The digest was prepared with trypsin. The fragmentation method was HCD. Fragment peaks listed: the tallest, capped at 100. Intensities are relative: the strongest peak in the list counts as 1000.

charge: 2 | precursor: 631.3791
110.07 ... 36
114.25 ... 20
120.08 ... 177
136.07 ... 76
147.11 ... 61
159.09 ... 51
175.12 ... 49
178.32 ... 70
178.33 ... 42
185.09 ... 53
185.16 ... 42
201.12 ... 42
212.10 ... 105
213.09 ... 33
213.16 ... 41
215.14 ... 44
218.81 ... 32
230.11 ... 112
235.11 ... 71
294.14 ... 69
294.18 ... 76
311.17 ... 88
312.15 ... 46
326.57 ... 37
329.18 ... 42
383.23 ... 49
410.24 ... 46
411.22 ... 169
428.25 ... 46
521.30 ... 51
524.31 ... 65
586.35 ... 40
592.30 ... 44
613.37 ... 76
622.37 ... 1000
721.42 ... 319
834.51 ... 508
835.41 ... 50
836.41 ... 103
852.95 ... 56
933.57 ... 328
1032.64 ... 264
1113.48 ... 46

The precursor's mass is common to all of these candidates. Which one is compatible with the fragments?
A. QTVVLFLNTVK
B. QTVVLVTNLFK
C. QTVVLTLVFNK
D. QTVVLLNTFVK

Select B (QTVVLVTNLFK).

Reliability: 99%
Fragment ions:
  622.37 p-H2O++
  834.51 y7
  933.57 y8
  721.42 y6
  1032.64 y9
  120.08 immonium F
  411.22 b4-NH3
  230.11 b2
  212.10 b2-H2O
  311.17 b3-H2O
  294.18 y2
  524.31 b5-NH3
  147.11 y1
  521.30 y4
  428.25 b4
  410.24 b4-H2O
  312.15 b3-NH3
  185.16 int. VL-CO
  201.12 int. TV
  329.18 b3
  213.16 int. VL
  213.09 b2-NH3